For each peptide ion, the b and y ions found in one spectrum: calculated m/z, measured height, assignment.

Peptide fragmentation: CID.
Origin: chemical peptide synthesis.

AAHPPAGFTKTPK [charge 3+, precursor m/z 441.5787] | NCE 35
<peaks>
mz=244.166 I=2 ann=y2
mz=280.140 I=15 ann=b3
mz=287.682 I=2 ann=y5^2
mz=345.213 I=2 ann=y3
mz=361.216 I=5 ann=y6^2
mz=389.727 I=2 ann=y7^2
mz=425.714 I=1 ann=b9^2
mz=473.308 I=1 ann=y4
mz=474.246 I=4 ann=b5
mz=522.298 I=100 ann=y10^2
mz=540.285 I=2 ann=b11^2
mz=545.283 I=2 ann=b6
mz=574.356 I=5 ann=y5
mz=588.812 I=2 ann=b12^2
mz=590.827 I=8 ann=y11^2
mz=602.305 I=4 ann=b7
mz=749.373 I=2 ann=b8
</peaks>

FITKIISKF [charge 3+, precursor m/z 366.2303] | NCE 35
<peaks>
mz=166.086 I=3 ann=y1
mz=247.652 I=2 ann=y4^2
mz=261.160 I=10 ann=b2
mz=304.194 I=3 ann=y5^2
mz=358.739 I=2 ann=b6^2
mz=381.213 I=7 ann=y3
mz=418.766 I=100 ann=y7^2
mz=466.302 I=3 ann=b8^2
mz=475.308 I=29 ann=y8^2
mz=490.302 I=2 ann=b4
mz=494.297 I=6 ann=y4
mz=603.386 I=2 ann=b5
mz=607.381 I=4 ann=y5
</peaks>

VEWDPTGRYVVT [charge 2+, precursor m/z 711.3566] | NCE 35
<peaks>
mz=219.134 I=5 ann=y2
mz=229.118 I=5 ann=b2
mz=415.198 I=3 ann=b3
mz=446.748 I=4 ann=y8^2
mz=530.225 I=13 ann=b4
mz=552.759 I=12 ann=b9^2
mz=597.301 I=24 ann=y10^2
mz=602.293 I=80 ann=b10^2
mz=651.828 I=100 ann=b11^2
mz=694.388 I=3 ann=y6
mz=728.325 I=2 ann=b6
mz=795.436 I=1 ann=y7
mz=892.489 I=30 ann=y8
mz=941.448 I=5 ann=b8
mz=1007.516 I=8 ann=y9
mz=1104.511 I=8 ann=b9
mz=1193.595 I=6 ann=y10
mz=1203.579 I=45 ann=b10
mz=1302.648 I=3 ann=b11
</peaks>

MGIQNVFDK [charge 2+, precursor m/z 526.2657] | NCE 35
<peaks>
mz=189.069 I=16 ann=b2
mz=262.140 I=16 ann=y2
mz=302.153 I=24 ann=b3
mz=375.693 I=3 ann=y6^2
mz=409.208 I=45 ann=y3
mz=430.212 I=15 ann=b4
mz=432.235 I=40 ann=y7^2
mz=460.745 I=4 ann=y8^2
mz=508.277 I=19 ann=y4
mz=544.255 I=3 ann=b5
mz=622.320 I=68 ann=y5
mz=643.323 I=13 ann=b6
mz=750.378 I=100 ann=y6
mz=790.392 I=8 ann=b7
mz=863.462 I=22 ann=y7
mz=905.419 I=16 ann=b8
mz=920.484 I=80 ann=y8
</peaks>

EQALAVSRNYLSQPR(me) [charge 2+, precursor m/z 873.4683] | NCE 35
<peaks>
mz=286.187 I=5 ann=y2
mz=329.146 I=4 ann=b3
mz=414.246 I=3 ann=y3
mz=442.230 I=1 ann=b4
mz=485.259 I=1 ann=b9^2
mz=501.278 I=7 ann=y4
mz=513.267 I=3 ann=b5
mz=524.288 I=1 ann=y8^2
mz=566.791 I=1 ann=b10^2
mz=567.804 I=3 ann=y9^2
mz=612.335 I=1 ann=b6
mz=614.362 I=7 ann=y5
mz=617.339 I=4 ann=y10^2
mz=652.857 I=3 ann=y11^2
mz=709.399 I=4 ann=y12^2
mz=744.918 I=6 ann=y13^2
mz=777.425 I=9 ann=y6
mz=779.405 I=2 ann=b14^2
mz=808.947 I=100 ann=y14^2
mz=855.468 I=26 ann=b8
mz=891.468 I=16 ann=y7
mz=969.511 I=6 ann=b9
mz=1047.569 I=1 ann=y8
mz=1132.575 I=7 ann=b10
mz=1134.601 I=3 ann=y9
mz=1233.670 I=1 ann=y10
mz=1245.659 I=12 ann=b11
mz=1304.707 I=3 ann=y11
mz=1332.691 I=9 ann=b12
mz=1460.749 I=29 ann=b13
mz=1557.802 I=6 ann=b14
</peaks>

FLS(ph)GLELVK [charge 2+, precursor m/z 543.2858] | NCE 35
<peaks>
mz=246.181 I=6 ann=y2
mz=261.160 I=41 ann=b2
mz=329.710 I=7 ann=y6^2
mz=359.265 I=11 ann=y3
mz=428.158 I=19 ann=b3
mz=469.752 I=16 ann=y8^2
mz=485.180 I=8 ann=b4
mz=488.308 I=20 ann=y4
mz=598.264 I=3 ann=b5
mz=601.392 I=4 ann=y5
mz=658.413 I=35 ann=y6
mz=727.306 I=63 ann=b6
mz=825.412 I=100 ann=y7
mz=840.390 I=8 ann=b7
mz=938.496 I=6 ann=y8
mz=939.459 I=7 ann=b8
</peaks>

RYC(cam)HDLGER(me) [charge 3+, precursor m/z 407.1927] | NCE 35
<peaks>
mz=189.135 I=9 ann=y1
mz=309.134 I=18 ann=b4^2
mz=318.177 I=2 ann=y2
mz=320.172 I=2 ann=b2
mz=366.648 I=100 ann=b5^2
mz=370.688 I=4 ann=y6^2
mz=375.199 I=32 ann=y3
mz=423.190 I=11 ann=b6^2
mz=450.703 I=2 ann=y7^2
mz=451.701 I=6 ann=b7^2
mz=480.202 I=9 ann=b3
mz=488.283 I=33 ann=y4
mz=516.222 I=10 ann=b8^2
mz=532.235 I=2 ann=y8^2
mz=603.310 I=23 ann=y5
mz=617.261 I=4 ann=b4
mz=732.288 I=3 ann=b5
</peaks>

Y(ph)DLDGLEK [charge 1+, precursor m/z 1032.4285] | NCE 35
<peaks>
mz=359.064 I=1 ann=b2
mz=389.239 I=4 ann=y3
mz=446.261 I=86 ann=y4
mz=472.148 I=3 ann=b3
mz=561.288 I=16 ann=y5
mz=587.175 I=4 ann=b4
mz=644.196 I=12 ann=b5
mz=674.372 I=100 ann=y6
mz=757.280 I=20 ann=b6
mz=789.399 I=4 ann=y7
mz=886.323 I=27 ann=b7
</peaks>

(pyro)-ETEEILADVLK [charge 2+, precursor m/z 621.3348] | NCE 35
<peaks>
mz=213.087 I=2 ann=b2
mz=260.197 I=5 ann=y2
mz=342.130 I=4 ann=b3
mz=359.265 I=5 ann=y3
mz=386.252 I=1 ann=y7^2
mz=450.774 I=4 ann=y8^2
mz=471.172 I=25 ann=b4
mz=474.292 I=39 ann=y4
mz=515.295 I=7 ann=y9^2
mz=545.329 I=62 ann=y5
mz=565.819 I=17 ann=y10^2
mz=584.256 I=100 ann=b5
mz=658.413 I=80 ann=y6
mz=697.340 I=46 ann=b6
mz=768.377 I=30 ann=b7
mz=771.497 I=16 ann=y7
mz=883.404 I=2 ann=b8
mz=900.540 I=3 ann=y8
mz=982.473 I=10 ann=b9
mz=1029.583 I=2 ann=y9
mz=1095.557 I=15 ann=b10
</peaks>

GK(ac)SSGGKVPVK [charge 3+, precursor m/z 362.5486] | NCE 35
<peaks>
mz=147.113 I=5 ann=y1
mz=228.134 I=12 ann=b2
mz=315.166 I=2 ann=b3
mz=342.724 I=3 ann=y7^2
mz=343.234 I=17 ann=y3
mz=386.240 I=5 ann=y8^2
mz=420.732 I=11 ann=b9^2
mz=429.756 I=100 ann=y9^2
mz=442.302 I=3 ann=y4
mz=470.267 I=5 ann=b10^2
mz=516.241 I=1 ann=b6
mz=644.336 I=1 ann=b7
mz=684.440 I=1 ann=y7
mz=743.405 I=1 ann=b8
</peaks>